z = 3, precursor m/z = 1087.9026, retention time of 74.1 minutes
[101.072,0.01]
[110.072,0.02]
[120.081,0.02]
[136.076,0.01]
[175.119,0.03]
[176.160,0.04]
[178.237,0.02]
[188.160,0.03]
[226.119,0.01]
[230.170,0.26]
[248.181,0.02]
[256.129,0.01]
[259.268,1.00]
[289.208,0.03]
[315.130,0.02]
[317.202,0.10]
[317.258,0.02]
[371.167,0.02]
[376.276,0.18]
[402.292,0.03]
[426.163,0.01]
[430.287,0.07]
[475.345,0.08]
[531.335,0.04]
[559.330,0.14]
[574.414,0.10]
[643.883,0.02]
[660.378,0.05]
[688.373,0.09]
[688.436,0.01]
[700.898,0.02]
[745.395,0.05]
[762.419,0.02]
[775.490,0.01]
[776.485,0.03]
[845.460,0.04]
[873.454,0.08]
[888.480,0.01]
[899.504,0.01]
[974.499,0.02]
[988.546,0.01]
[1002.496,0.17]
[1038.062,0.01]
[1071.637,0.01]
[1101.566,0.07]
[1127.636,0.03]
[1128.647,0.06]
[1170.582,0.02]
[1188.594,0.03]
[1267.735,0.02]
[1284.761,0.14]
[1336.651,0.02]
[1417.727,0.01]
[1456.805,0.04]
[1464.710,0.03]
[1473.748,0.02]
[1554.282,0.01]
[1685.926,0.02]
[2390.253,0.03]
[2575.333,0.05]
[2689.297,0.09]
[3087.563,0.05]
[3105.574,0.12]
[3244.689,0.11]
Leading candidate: [TMT6plex]-SLEEGQEVSFEIVEGN[Deamidated]RGPQASNVVK[TMT6plex] (90%)
PTMs: a TMT 6/10/11-plex tag on the N-terminus, deamidation on N16 and a TMT 6/10/11-plex tag on K26; Formula: C135[13C]8H231N35[15N]2O49; Theoretical neutral mass: 3260.6930 Da; Source protein: Cold shock protein CspD (cspD, P51777); Position in protein: 40-65; Protein's organism: Bacillus subtilis; Precursor neutral mass: 3260.686 Da; Stretches of unproven order: F10-E11, I12-E14, G15-N16, R17-G18, P19-A21, S22-N23
Ions assigned: 230.170 intact tag; 376.276 y1; 1002.496 b7; 559.330 b3; 1284.761 y10; 317.202 b1; 574.414 y3; 688.373 b4; 873.454 b6; 475.345 y2; 430.287 b2; 1101.566 b8; 660.378 a4; 745.395 b5; 1456.805 y12; 845.460 a6; 531.335 a3; 289.208 a1; 402.292 a2; 1464.710 b11; 1188.594 b9; 120.081 F immonium; 1170.582 b9-H2O; 974.499 a7; 315.130 internal EGQ; 1267.735 y10-NH3; 775.490 y5; 226.119 internal PQ; 899.504 y15++; 1071.637 y8; 101.072 Q immonium

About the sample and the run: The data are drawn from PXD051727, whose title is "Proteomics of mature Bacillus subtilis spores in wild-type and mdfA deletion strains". Species of origin: Bacillus subtilis PY79. Digest: trypsin. Instrument = Orbitrap Fusion.